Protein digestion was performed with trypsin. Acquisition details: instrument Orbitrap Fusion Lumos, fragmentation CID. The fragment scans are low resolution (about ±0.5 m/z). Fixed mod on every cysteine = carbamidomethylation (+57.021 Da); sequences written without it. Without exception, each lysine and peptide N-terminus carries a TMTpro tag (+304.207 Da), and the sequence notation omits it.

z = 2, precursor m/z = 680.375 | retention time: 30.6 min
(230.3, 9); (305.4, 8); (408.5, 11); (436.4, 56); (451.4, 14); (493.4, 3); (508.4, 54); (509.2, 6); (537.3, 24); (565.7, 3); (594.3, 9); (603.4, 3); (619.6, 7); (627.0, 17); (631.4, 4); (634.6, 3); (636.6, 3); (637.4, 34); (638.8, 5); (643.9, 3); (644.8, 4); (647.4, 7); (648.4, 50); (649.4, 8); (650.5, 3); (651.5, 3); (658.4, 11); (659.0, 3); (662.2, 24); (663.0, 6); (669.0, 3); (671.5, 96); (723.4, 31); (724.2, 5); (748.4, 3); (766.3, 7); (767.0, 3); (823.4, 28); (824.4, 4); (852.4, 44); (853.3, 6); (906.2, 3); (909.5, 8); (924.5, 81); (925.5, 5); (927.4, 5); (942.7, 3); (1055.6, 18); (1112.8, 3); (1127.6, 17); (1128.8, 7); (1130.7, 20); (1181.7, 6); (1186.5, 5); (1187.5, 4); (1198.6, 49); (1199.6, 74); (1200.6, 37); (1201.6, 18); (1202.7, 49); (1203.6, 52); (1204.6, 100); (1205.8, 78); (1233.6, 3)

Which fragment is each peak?
436.4 (b1) | 451.4 (y1) | 508.4 (y2) | 537.3 (b2) | 594.3 (b3) | 637.4 (y3) | 671.5 (precursor-H2O^2+) | 723.4 (b4) | 748.4 (y4-H2O) | 823.4 (y5) | 852.4 (b5) | 853.3 (b5 13C) | 909.5 (b6) | 924.5 (y6) | 925.5 (y6 13C)

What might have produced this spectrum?
MTGEEGK, 0.99